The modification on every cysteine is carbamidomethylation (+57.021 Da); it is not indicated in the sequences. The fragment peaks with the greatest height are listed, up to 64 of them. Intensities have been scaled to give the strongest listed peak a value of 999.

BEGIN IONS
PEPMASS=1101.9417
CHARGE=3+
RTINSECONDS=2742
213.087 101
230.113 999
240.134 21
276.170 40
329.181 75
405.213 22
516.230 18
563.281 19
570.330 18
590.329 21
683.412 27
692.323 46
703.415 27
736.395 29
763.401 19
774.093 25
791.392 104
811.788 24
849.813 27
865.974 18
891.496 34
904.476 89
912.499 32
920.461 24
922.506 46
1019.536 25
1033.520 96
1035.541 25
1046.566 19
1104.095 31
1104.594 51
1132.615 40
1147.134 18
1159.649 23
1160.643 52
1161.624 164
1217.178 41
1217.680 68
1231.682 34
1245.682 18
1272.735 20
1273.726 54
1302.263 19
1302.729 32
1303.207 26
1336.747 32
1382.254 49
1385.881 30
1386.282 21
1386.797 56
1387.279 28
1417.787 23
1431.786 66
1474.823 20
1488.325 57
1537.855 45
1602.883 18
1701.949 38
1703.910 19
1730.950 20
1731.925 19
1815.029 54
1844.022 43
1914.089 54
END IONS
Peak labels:
y2: 230.11
b10: 1161.62
b7: 791.39
y2-17: 213.09
b9: 1033.52
b8: 904.48
y3: 329.18
y11-17: 1217.68
b25^2: 1431.79
b26^2: 1488.33
b22^2: 1273.73
b20^2: 1160.64
b19^2 13C: 1104.59
b24^2: 1382.25
b16^2: 922.51
b6: 692.32
b27^2: 1537.86
b16: 1844.02
b21^2: 1217.18
b2: 276.17
b19^2: 1104.10
int. PEHILL: 703.42
int. PPIYVL: 683.41
b18^2: 1035.54
b3: 405.21
int. PEHIL: 590.33
b15: 1730.95
b5: 563.28
a7: 763.40
int. PPIYV: 570.33
b15^2: 865.97
Top hit: FKESAEVIEKPPIYVLPEHILLGCVIVPN
Estimated confidence: 99%
Mods: only the fixed ones | Molecular formula: C155H247N35O42S | Theoretical neutral mass: 3302.7989 Da | Mass error: +1.3 ppm | Matched intensity: 73% | Cleavages seen: 19 of 28 | Protein match: WAP domain-containing protein (M3Z1Q0) | Termini: one end was not made by the enzyme | Order taken from the database: F1-K2, S4-A5, P11-V15, P17-E18, G23-C24, P28-N29

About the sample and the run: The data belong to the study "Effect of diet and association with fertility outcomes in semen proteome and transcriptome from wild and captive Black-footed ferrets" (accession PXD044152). Organism(s): Mustela nigripes. Experimental condition: material: semen (pooled by diet group); method: C18 nanoLC 60 min, Orbitrap Exploris 480, data-dependent acquisition. Digestion: trypsin.